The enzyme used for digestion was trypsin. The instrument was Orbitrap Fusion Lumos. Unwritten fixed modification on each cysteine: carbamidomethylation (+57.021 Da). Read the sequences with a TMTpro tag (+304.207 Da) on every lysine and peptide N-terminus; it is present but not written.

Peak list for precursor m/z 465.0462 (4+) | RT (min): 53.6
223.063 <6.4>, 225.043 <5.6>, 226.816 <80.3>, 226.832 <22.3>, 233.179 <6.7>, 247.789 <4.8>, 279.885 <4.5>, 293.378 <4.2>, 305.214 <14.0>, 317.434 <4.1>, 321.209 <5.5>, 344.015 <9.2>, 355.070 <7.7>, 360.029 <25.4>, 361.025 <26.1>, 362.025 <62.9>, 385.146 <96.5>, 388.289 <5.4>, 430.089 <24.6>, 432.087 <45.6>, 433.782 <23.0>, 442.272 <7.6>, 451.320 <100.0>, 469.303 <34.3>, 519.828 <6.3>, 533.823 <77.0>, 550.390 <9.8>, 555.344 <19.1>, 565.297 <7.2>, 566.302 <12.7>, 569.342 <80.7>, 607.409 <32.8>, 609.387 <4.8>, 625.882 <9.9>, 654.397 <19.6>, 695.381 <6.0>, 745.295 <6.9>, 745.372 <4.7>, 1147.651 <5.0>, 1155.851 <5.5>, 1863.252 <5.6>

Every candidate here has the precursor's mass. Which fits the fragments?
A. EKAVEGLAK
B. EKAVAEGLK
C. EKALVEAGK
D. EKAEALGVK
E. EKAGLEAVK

The answer is D.

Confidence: 99%
Annotated peaks: [(305.21, "tag ion"), (433.78, "b2(2+)"), (451.32, "y1"), (469.30, "b3(2+)"), (533.82, "b4(2+)"), (550.39, "y2"), (569.34, "b5(2+)"), (607.41, "y3"), (625.88, "b6(2+)"), (654.40, "b7(2+)")]